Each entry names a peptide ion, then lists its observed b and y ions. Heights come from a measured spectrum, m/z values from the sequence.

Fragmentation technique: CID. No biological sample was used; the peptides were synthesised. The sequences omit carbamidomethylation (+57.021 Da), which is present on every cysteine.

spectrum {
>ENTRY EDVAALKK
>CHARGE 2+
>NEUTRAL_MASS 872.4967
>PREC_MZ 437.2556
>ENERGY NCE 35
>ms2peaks
> (147.11,25) = y1
> (245.08,25) = b2
> (315.22,100) = y6++
> (372.73,50) = y7++
> (388.29,50) = y3
> (415.18,50) = b4
> (459.33,50) = y4
> (530.37,75) = y5
> (599.30,25) = b6
> (629.43,75) = y6
}

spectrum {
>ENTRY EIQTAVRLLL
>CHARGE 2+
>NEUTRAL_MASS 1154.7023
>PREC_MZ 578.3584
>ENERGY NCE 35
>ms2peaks
> (243.13,2) = b2
> (245.19,8) = y2
> (358.27,3) = y3
> (371.19,3) = b3
> (399.73,2) = b7++
> (456.27,26) = b8++
> (457.30,9) = y8++
> (472.24,3) = b4
> (512.81,100) = b9++
> (514.37,28) = y4
> (543.28,13) = b5
> (613.44,29) = y5
> (642.35,8) = b6
> (684.48,6) = y6
> (785.52,10) = y7
> (798.45,6) = b7
> (911.53,23) = b8
> (913.58,4) = y8
> (1024.61,8) = b9
}

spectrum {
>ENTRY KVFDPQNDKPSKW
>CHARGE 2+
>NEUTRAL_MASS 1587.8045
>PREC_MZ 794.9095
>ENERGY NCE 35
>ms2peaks
> (333.19,2) = y2
> (358.19,2) = b6++
> (375.24,4) = b3
> (420.22,3) = y3
> (472.73,5) = b8++
> (490.27,54) = b4
> (517.28,11) = y4
> (550.28,12) = y9++
> (607.79,1) = y10++
> (628.82,2) = b11++
> (645.37,22) = y5
> (681.33,11) = y11++
> (692.86,49) = b12++
> (715.38,2) = b6
> (730.86,9) = y12++
> (760.40,3) = y6
> (829.42,2) = b7
> (874.44,3) = y7
> (944.45,24) = b8
> (1072.54,20) = b9
> (1099.55,100) = y9
> (1214.58,5) = y10
> (1256.63,2) = b11
> (1361.65,5) = y11
> (1460.72,1) = y12
}

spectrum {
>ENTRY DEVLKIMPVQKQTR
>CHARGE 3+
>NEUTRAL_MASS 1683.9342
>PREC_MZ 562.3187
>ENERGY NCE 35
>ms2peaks
> (175.12,2) = y1
> (245.08,33) = b2
> (266.66,2) = y4++
> (276.17,3) = y2
> (330.69,1) = y5++
> (344.15,21) = b3
> (380.23,2) = y6++
> (404.23,18) = y3
> (428.75,50) = y7++
> (457.23,7) = b4
> (463.75,6) = b8++
> (494.27,20) = y8++
> (513.29,1) = b9++
> (532.32,31) = y4
> (550.82,20) = y9++
> (585.32,6) = b5
> (614.86,75) = y10++
> (660.38,36) = y5
> (671.41,100) = y11++
> (698.41,10) = b6
> (705.39,2) = b12++
> (720.94,55) = y12++
> (759.45,5) = y6
> (785.46,1) = y13++
> (829.45,18) = b7
> (856.50,24) = y7
> (987.54,6) = y8
> (1025.57,6) = b9
> (1100.62,3) = y9
> (1153.63,3) = b10
}